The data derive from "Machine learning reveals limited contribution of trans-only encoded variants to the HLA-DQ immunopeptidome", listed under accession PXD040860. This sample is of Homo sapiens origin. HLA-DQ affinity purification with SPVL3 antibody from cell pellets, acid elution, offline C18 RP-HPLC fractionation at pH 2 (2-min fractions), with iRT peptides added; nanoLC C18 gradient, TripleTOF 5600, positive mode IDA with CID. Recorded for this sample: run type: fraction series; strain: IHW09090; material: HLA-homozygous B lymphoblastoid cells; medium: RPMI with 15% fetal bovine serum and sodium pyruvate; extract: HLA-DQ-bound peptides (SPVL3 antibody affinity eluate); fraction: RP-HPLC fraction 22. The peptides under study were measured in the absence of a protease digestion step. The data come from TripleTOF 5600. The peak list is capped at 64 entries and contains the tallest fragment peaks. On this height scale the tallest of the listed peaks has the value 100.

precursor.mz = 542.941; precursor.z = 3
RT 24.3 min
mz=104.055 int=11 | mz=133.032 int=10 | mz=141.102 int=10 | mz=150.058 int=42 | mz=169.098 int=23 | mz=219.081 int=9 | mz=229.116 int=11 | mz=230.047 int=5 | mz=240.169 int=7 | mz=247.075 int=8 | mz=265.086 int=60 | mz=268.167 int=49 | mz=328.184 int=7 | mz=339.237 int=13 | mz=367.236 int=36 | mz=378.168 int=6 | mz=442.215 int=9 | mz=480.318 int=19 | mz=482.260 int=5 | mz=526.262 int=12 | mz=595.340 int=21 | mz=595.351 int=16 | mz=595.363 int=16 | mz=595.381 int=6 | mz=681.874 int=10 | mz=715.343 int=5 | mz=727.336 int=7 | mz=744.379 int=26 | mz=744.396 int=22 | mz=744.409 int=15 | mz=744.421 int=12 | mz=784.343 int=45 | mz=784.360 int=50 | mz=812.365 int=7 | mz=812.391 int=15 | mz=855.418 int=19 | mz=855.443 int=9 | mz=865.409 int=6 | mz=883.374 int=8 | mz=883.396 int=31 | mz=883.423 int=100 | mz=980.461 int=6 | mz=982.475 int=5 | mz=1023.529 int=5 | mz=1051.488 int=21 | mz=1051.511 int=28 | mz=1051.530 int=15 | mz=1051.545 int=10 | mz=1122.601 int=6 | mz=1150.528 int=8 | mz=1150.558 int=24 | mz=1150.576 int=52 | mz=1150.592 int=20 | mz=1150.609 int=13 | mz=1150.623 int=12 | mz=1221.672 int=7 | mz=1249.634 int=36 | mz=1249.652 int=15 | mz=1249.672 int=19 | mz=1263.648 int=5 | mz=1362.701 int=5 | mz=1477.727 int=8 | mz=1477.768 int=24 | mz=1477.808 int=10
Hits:
1. APKGDEEGVPAVVIDM (0.99)
Formula: C70H115N17O25S | Bonds covered: 10 of 15 | Observed mass: 1625.801 Da | Residues the ladder does not order: A1-P2, K3-E7
Labelled peaks: y1 at 150.058 | y2 at 265.086 | y3 at 378.168 | y7 at 744.396 | b2 at 169.098 | b7 at 727.336 | b8 at 784.343 | b9 at 883.423 | b9^2 at 442.215 | b10 at 980.461 | b11 at 1051.511 | b11^2 at 526.262 | b12 at 1150.576 | b13 at 1249.634 | b14 at 1362.701 | b14^2 at 681.874 | b15 at 1477.768 | y2-H2O at 247.075 | b9-H2O at 865.409 | a2 at 141.102 | a9 at 855.418 | internal-VPA at 268.167 | internal-VPAV at 367.236 | internal-PAVVI at 480.318 | internal-PAVVID at 595.351 | Imm-M at 104.055